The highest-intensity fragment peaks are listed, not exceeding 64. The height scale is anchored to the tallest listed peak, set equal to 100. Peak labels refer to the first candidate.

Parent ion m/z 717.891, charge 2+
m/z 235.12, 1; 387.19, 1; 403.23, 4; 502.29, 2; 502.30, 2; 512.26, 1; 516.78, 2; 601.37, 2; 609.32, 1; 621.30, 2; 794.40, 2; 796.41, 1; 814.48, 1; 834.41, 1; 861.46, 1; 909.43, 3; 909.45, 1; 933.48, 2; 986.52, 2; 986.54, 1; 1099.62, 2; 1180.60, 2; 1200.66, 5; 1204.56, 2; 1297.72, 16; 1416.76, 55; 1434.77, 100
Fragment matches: b(2) at 235.12 | y(5) at 403.23 | y(6) at 502.30 | b(10)++ at 516.78 | y(7) at 601.37 | b(13)++ at 609.32 | b(6) at 621.30 | y(9) at 814.48 | b(8) at 834.41 | b(9) at 933.48 | y(11) at 986.52 | y(12) at 1099.62 | y(13) at 1200.66 | y(14) at 1297.72 | precursor at 1434.77
Best match: HPTLGN[+0.9840]NVVVGAGAK
Probability correct: 98%
Chemical formula: C62H103N19O20
Calculated monoisotopic mass: 1433.7627 Da
Share of listed intensity explained: 66%
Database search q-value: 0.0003
Neutral mass: 1433.767 Da
Residues whose order the peaks leave open: G5-N6, N7-V8, G11-G13, A14-K15

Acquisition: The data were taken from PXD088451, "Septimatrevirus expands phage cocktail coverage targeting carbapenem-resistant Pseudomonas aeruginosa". Digestion of the proteins employed trypsin. Note that the instrument was timsTOF HT.